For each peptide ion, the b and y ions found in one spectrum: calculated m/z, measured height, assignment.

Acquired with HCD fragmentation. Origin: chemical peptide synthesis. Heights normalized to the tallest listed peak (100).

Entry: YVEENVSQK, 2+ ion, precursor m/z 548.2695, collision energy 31
147.113,5 (y1)
263.139,26 (b2)
275.171,5 (y2)
362.203,26 (y3)
392.182,3 (b3)
461.272,5 (y4)
466.738,2 (y8^2+)
575.315,12 (y5)
704.357,20 (y6)
833.400,100 (y7)
932.468,19 (y8)

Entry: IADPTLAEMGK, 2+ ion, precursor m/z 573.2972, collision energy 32
147.113,6 (y1)
185.128,46 (b2)
204.134,8 (y2)
300.155,32 (b3)
324.673,1 (y6^2+)
335.175,17 (y3)
423.723,45 (y8^2+)
464.217,17 (y4)
481.237,4 (y9^2+)
498.256,8 (b5)
535.254,34 (y5)
648.339,26 (y6)
749.386,24 (y7)
846.439,100 (y8)
961.466,49 (y9)
1032.503,33 (y10)

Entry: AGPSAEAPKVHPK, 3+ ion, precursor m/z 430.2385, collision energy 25
129.066,19 (b2)
244.166,25 (y2)
353.224,3 (y6^2+)
388.742,6 (y7^2+)
453.264,6 (y8^2+)
488.782,22 (y9^2+)
532.298,72 (y10^2+)
580.825,100 (y11^2+)
609.336,62 (y12^2+)
705.441,9 (y6)
776.478,3 (y7)

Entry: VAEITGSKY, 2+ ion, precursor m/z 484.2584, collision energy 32
171.113,100 (b2)
182.081,12 (y1)
278.142,7 (y5^2+)
300.155,52 (b3)
310.176,35 (y2)
397.208,19 (y3)
413.239,3 (b4)
454.230,41 (y4)
514.287,1 (b5)
555.277,85 (y5)
668.361,37 (y6)
797.404,51 (y7)
868.441,46 (y8)

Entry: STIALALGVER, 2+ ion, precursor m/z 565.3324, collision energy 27
175.119,5 (y1)
189.087,17 (b2)
302.171,23 (b3)
304.162,6 (y2)
373.208,43 (b4)
379.232,3 (y7^2+)
403.230,8 (y3)
460.251,75 (y4)
471.293,7 (y9^2+)
486.292,10 (b5)
557.329,12 (b6)
573.336,56 (y5)
644.373,100 (y6)
670.413,2 (b7)
757.457,74 (y7)
828.494,81 (y8)
941.578,19 (y9)

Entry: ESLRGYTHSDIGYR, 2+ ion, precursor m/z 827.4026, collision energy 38
175.119,49 (y1)
217.082,6 (b2)
395.204,10 (y3)
486.267,9 (b4)
508.288,100 (y4)
516.249,6 (b9^2+)
573.762,39 (b10^2+)
658.815,6 (b12^2+)
710.347,14 (y6)
762.881,17 (y13^2+)
807.400,9 (b7)
847.406,18 (y7)
948.453,17 (y8)
1111.517,9 (y9)
1146.517,46 (b10)
1168.538,24 (y10)

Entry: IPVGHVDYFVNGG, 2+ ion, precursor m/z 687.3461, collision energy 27
133.061,12 (y2)
211.144,9 (b2)
247.104,62 (y3)
310.213,3 (b3)
346.172,9 (y4)
359.698,4 (b7^2+)
441.229,14 (b8^2+)
504.293,8 (b5)
514.764,22 (b9^2+)
564.298,9 (b10^2+)
603.361,12 (b6)
621.319,13 (b11^2+)
649.830,11 (b12^2+)
718.388,11 (b7)
881.452,48 (b8)
1028.520,100 (b9)
1127.588,71 (b10)
1241.631,5 (b11)

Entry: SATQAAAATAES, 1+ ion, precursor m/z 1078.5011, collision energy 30
159.076,13 (b2)
260.124,18 (b3)
388.183,29 (b4)
407.177,12 (y4)
459.220,72 (b5)
530.257,81 (b6)
601.294,100 (b7)
672.331,55 (b8)
773.379,29 (b9)

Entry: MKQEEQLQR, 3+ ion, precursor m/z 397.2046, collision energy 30
175.119,100 (y1)
260.143,8 (b2)
303.178,87 (y2)
323.647,6 (b5^2+)
416.262,88 (y3)
517.244,15 (b4)
529.783,27 (y8^2+)
544.320,44 (y4)
673.363,13 (y5)
802.405,21 (y6)
930.464,8 (y7)

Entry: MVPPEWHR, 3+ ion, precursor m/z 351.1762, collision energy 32
175.119,35 (y1)
231.116,6 (b2)
312.178,16 (y2)
362.680,46 (y5^2+)
411.206,15 (y6^2+)
498.257,46 (y3)
627.300,40 (y4)
724.353,100 (y5)

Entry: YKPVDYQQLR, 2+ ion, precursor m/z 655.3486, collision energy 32
175.119,3 (y1)
292.166,16 (b2)
416.262,2 (y3)
509.769,34 (y8^2+)
544.320,3 (y4)
573.817,6 (y9^2+)
707.383,15 (y5)
822.410,23 (y6)
921.479,10 (y7)
1018.532,100 (y8)

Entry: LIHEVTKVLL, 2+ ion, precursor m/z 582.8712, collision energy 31
132.102,12 (y1)
227.175,6 (b2)
245.186,31 (y2)
364.234,33 (b3)
411.248,6 (b7^2+)
460.782,21 (b8^2+)
469.787,100 (y8^2+)
493.277,17 (b4)
517.324,15 (b9^2+)
526.329,7 (y9^2+)
573.397,5 (y5)
592.345,15 (b5)
672.465,8 (y6)
693.393,12 (b6)
801.508,14 (y7)
821.488,17 (b7)
920.556,21 (b8)
938.567,12 (y8)

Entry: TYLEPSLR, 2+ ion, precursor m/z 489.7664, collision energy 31
175.119,7 (y1)
236.648,5 (y4^2+)
265.118,38 (b2)
288.203,2 (y2)
375.235,2 (y3)
378.202,6 (b3)
472.288,80 (y4)
601.330,35 (y5)
714.414,100 (y6)
877.478,4 (y7)